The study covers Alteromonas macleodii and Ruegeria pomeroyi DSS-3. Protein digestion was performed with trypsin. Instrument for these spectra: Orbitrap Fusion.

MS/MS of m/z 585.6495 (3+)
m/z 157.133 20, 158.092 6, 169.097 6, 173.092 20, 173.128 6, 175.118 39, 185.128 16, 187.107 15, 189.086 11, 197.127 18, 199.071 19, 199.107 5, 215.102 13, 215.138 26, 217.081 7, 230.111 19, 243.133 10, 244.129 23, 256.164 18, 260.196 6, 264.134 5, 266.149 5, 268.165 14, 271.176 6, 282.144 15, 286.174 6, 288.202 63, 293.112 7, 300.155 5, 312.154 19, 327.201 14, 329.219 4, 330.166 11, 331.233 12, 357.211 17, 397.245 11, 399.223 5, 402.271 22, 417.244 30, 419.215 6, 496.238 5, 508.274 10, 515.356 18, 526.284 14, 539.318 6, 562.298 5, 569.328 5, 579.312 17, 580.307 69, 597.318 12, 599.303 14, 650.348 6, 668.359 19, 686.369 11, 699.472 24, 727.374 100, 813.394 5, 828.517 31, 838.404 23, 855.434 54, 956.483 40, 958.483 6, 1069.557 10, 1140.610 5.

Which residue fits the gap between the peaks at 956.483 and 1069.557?
gap=113.074; residue=leucine or isoleucine (L/I); residue mass=113.084

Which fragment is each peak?
175.118 is y1; 288.202 is y2; 417.244 is y3; 580.307 is y4; 727.374 is y5; 855.434 is y6; 956.483 is y7; 1069.557 is y8; 1140.610 is y9; 217.081 is b2; 330.166 is b3; 686.369 is b7; 158.092 is y1-17; 271.176 is y2-17; 562.298 is y4-18; 282.144 is y4-17^2; 838.404 is y6-17; 419.215 is y6-18^2; 199.071 is b2-18; 312.154 is b3-18; 526.284 is b5-18; 597.318 is b6-18; 668.359 is b7-18; 189.086 is a2; 157.133 is int. AL-28; 173.092 is int. TA; 185.128 is int. AL; 197.127 is int. LT-18; 215.138 is int. LT; 230.111 is int. TQ; 243.133 is int. EI; 244.129 is int. TAA; 256.164 is int. AAL; 268.165 is int. LTA-18; 286.174 is int. LTA; 293.112 is int. YE; 357.211 is int. LTAA

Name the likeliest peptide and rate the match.
ESLLTAALTQFYEIR (99%)
Looks chimeric with: VDPTTVEAIELAIAALK, charge 3, m/z 585.34; its peaks: 215.102 is b2; 260.196 is y2; 331.233 is y3; 402.271 is y4; 515.356 is y5; 699.472 is y7; 813.394 is b8; 828.517 is y8